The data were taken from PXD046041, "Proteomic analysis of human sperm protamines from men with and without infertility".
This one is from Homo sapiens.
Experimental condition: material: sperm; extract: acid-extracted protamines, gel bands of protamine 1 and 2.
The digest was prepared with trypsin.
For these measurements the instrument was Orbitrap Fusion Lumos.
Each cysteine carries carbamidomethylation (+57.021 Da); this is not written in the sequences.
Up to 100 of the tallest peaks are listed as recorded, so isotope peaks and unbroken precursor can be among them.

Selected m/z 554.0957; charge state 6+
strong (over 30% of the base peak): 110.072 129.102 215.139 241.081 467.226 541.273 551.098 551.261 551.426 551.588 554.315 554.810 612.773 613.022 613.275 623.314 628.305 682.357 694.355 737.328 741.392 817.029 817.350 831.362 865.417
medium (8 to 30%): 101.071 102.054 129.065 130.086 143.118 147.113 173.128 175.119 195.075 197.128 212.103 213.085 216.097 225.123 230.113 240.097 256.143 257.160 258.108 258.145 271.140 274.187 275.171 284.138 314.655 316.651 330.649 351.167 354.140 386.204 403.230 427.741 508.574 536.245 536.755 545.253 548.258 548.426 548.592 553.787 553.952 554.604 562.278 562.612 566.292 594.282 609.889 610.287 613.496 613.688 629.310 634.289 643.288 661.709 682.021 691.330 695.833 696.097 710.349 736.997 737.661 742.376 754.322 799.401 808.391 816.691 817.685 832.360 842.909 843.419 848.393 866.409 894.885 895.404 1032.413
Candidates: {"QEPWHGENAKGESGQSTNREQDLLSHEQK": 0.90}
Chemical formula: C137H211N45O52
Error: +1.7 ppm
Matched intensity: 38%
Bond coverage: 10 of 28
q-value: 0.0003
Protein match: Semenogelin-1 (SEMG1, P04279)
Position in protein: 395-423
Organism: Homo sapiens
Observed mass: 3318.531 Da
Order taken from the database: Q1-E2, P3-G14, T17-D22, H26-E27
Fragment annotation: a1 = 101.071, immonium E = 102.054, immonium H = 110.072, y1-18 = 129.102, y1-17 = 130.086, y1 = 147.113, a2 = 230.113, b2-18 = 240.097, b2-17 = 241.081, y2-18 = 257.160, b2 = 258.108, y2-17 = 258.145, y4^2 = 271.140, y2 = 275.171, y5^2 = 314.655, b5-18^2 = 330.649, internal SHE = 354.140, y3-18 = 386.204, y7^2 = 427.741, internal LSHE = 467.226, y4 = 541.273, precursor-18^6 = 551.098, precursor-17^6 = 551.261, precursor-17^6 isotope = 551.426, precursor-17^6 2nd isotope = 551.588, y14^3 = 562.278, y14^3 isotope = 562.612, y5-18 = 610.287, y5 = 628.305, y5 isotope = 629.310, y6 = 741.392, b14^2 = 754.322, y13^2 = 799.401, y14^2 = 842.909, b9-17 = 1032.413